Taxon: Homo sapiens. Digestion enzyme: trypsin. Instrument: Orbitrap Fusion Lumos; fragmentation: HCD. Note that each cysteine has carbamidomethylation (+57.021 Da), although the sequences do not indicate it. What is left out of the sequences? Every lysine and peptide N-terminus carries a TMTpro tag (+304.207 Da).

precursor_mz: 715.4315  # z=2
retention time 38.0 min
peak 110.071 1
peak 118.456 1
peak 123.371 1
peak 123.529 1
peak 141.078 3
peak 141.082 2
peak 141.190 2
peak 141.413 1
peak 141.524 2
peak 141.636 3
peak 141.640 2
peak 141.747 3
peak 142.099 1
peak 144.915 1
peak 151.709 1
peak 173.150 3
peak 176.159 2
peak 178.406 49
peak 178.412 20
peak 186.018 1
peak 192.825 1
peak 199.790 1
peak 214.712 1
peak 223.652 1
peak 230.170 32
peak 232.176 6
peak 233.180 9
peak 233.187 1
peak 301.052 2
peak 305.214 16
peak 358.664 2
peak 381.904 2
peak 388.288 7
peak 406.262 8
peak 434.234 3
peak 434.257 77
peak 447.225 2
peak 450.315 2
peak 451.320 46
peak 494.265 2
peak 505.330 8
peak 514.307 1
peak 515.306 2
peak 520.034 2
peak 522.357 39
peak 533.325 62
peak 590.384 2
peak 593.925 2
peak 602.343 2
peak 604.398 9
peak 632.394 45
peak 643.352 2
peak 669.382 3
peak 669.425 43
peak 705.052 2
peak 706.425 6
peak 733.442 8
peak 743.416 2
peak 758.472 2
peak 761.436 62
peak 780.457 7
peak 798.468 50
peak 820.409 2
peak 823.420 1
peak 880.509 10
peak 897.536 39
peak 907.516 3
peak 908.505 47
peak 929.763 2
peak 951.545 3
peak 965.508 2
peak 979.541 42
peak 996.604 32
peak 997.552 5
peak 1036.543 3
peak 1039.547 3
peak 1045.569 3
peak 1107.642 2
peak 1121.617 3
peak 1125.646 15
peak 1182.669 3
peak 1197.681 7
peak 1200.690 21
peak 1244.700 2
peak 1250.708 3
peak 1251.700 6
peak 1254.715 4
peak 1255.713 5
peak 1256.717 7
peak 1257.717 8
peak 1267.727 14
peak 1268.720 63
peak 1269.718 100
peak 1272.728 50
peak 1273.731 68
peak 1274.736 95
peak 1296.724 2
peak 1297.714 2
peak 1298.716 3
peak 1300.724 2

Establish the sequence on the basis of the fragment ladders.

For precursor m/z 715.4315 and charge 2+: neutral mass 1428.848 Da.

y-ion ladder, read starting at the C-terminus, from H2O plus a proton (19.018):
y1 451.320: +432.302 = K(+304.21)
y2 522.357: +71.037 = A
y3 669.425: +147.068 = F
y4 798.468: +129.043 = E
y5 897.536: +99.068 = V
y6 996.604: +99.068 = V
The gap from the last y ion to the whole peptide (MH+) is 433.25, which corresponds to E with the terminal +304.21

The b ions, taken from the N-terminus, build up from a proton (1.007):
b1 434.257: +433.250 = E with the terminal +304.21
b2 533.325: +99.068 = V
b3 632.394: +99.069 = V
b4 761.436: +129.042 = E
b5 908.505: +147.069 = F
b6 979.541: +71.036 = A
Last b ion to whole peptide (MH+, less water): 432.30 = K(+304.21)

Calculated mass 1428.847 Da; matched peptide EVVEFAK.

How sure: very strong
Peak labels: 434.257 b1, 533.325 b2, 761.436 b4, 798.468 y4, 908.505 b5, 451.320 y1, 632.394 b3, 669.425 y3, 979.541 b6, 897.536 y5, 522.357 y2, 996.604 y6, 305.214 cleaved tag, 880.509 y5-NH3, 604.398 a3, 505.330 a2, 406.262 a1, 733.442 a4, 780.457 y4-H2O, 706.425 prec-H2O++, 951.545 a6, 447.225 VEFA internal